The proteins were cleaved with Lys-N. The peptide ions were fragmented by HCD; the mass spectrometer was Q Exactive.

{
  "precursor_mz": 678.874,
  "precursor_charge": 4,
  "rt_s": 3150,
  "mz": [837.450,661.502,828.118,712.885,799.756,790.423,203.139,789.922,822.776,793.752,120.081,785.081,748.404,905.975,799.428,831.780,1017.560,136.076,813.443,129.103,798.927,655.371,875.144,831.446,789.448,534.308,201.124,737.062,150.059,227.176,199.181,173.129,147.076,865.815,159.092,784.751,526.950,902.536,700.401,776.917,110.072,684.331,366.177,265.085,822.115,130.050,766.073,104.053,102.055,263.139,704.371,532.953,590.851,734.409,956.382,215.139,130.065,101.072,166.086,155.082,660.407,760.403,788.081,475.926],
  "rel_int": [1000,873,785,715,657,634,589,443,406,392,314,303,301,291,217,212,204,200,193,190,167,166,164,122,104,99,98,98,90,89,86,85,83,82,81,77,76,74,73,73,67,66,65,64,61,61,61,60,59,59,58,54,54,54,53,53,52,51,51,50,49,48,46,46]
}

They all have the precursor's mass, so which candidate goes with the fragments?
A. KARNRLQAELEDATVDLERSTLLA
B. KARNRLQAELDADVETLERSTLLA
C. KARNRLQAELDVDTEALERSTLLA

A, KARNRLQAELEDATVDLERSTLLA. Series b and y, matched ions: 18 for A, 13 for B and 13 for C.

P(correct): 0.99
Assigned peaks: b22^3 at 837.450, b12^2 at 712.885, b21^3 at 799.756, b14-18^2+i at 790.423, y2 at 203.139, b14-18^2 at 789.922, b13^2 at 748.404, b16^2 at 905.975, b14^2+i at 799.428, y9 at 1017.560, b14^2 at 798.927, b11^2 at 655.371, b23^3 at 875.144, y7 at 789.448, b9^2 at 534.308, internal TV at 201.124, b19^3 at 737.062, internal LL at 227.176, internal LL-28 at 199.181, internal TV-28 at 173.129, y8 at 902.536, b20^3 at 766.073, immonium E at 102.055, b12-17^2 at 704.371, b14^3 at 532.953, b10^2 at 590.851, internal TL at 215.139, immonium Q at 101.072, y6 at 660.407